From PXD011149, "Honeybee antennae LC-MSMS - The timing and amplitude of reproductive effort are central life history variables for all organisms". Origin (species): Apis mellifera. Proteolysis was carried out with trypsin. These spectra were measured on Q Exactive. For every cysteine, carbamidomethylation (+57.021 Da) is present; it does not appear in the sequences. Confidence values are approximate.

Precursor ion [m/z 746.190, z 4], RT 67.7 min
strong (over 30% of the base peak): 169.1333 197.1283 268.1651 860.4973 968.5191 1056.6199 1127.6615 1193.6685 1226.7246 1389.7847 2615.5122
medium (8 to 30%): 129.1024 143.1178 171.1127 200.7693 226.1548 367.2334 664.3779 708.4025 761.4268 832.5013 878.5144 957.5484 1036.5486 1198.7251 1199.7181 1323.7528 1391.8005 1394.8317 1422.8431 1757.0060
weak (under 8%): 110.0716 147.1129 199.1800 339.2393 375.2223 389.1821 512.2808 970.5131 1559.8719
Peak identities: 147.11 is y1, 375.22 is y3, 512.28 is y4, 708.40 is y6, 968.52 is y8, 1193.67 is y10, 1389.78 is y12, 1559.87 is y14, 878.51 is y16²⁺, 2615.51 is y24, 171.11 is b2, 268.17 is b3, 367.23 is b4, 1127.66 is b11, 1226.72 is b12, 1422.84 is b14, 129.10 is y1-H2O, 143.12 is a2, 339.24 is a4, 1198.73 is a12, 169.13 is int(VP-CO), 197.13 is int(VP), 226.15 is int(PK), 664.38 is int(PVPVDR), 110.07 is imm. H, 1199.72 is a12 isotope
First choice: AVPVPVDRPVPVPVAVPVPKPYPVHVEK 0.98
Elemental formula: C143H229N35O34 | Intensity explained: 76% | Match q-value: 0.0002 | Taxon: Apis mellifera | Order not fixed by the main ion series: A1-V2, P5-P11, P13-V14, A15-V16, P17-V18, P19-K20, P21-Y22, P23-V24, V26-E27